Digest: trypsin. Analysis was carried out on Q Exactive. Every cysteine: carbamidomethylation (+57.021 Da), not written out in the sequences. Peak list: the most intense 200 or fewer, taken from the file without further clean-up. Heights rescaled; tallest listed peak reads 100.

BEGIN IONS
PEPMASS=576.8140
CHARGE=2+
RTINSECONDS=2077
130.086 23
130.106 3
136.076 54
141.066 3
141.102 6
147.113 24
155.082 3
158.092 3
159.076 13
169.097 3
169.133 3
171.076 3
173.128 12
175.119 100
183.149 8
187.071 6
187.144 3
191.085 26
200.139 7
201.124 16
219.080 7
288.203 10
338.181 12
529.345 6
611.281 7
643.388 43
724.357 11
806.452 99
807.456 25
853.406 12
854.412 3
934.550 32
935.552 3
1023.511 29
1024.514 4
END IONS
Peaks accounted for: y1 +R (175.12) | y2 +L (288.20) | y4 +QL (529.35) | y5 +N (643.39) | y6 +Y (806.45) | y7 +K (934.55) | b2 +M[Oxidation]A (219.08) | y1-NH3 (158.09) | b2-CH4SO (155.08) | a2 (191.09) | internal AK (200.14) | Y immonium (136.08) | y6 iso1 (807.46) | y7 iso1 (935.55)
Sequence: M[Oxidation]AKYNQLLR, very strong, 99%
PTMs: oxidation on M1 | Theoretical neutral mass: 1151.6121 Da | Precursor mass error: +1.2 ppm | Share of listed intensity explained: 67% | Bond coverage: 6 of 8 | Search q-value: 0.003 | Precursor neutral mass: 1151.613 Da